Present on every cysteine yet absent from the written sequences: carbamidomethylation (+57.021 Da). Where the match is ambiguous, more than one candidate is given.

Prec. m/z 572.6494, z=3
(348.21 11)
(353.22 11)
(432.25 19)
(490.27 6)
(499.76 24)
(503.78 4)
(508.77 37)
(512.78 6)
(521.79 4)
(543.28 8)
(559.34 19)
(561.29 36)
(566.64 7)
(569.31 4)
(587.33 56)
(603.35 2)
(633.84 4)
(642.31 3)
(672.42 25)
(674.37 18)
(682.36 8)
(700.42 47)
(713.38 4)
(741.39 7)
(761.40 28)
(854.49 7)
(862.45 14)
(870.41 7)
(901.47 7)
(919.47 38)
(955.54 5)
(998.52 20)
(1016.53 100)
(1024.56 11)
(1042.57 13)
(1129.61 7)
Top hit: (-17.03)-QKLPHLPGTSIEGVEK - 99%
Calculated monoisotopic mass: 1714.9254 Da; Share of listed intensity explained: 93%; Bond coverage: 10 of 15; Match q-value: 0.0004; Neutral mass: 1714.926 Da; Stretches of unproven order: Q1-L3, G13-K16
Interpreted peaks: 1016.53 -> y10, 587.33 -> b5, 700.42 -> b6, 919.47 -> y9, 508.77 -> y10++, 561.29 -> y5, 761.40 -> y7, 672.42 -> a6, 499.76 -> y10-H2O++, 998.52 -> y10-H2O, 432.25 -> y4, 559.34 -> a5, 674.37 -> y6, 862.45 -> y8, 1042.57 -> b10, 353.22 -> b3, 1024.56 -> b10-H2O, 543.28 -> y5-H2O, 682.36 -> y13++, 1129.61 -> y11, 854.49 -> b8, 901.47 -> y9-H2O, 566.64 -> p-H2O+++, 512.78 -> b10-H2O++, 955.54 -> b9, 633.84 -> y12++, 569.31 -> b5-H2O, 521.79 -> b10++

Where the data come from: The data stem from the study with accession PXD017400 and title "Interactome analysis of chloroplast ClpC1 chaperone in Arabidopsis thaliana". Species of origin: Arabidopsis thaliana. Recorded for this sample: material: rosette leaf, StrepTactin affinity eluate. The peptides result from digestion with trypsin. The mass spectrometer used for acquisition was Q Exactive.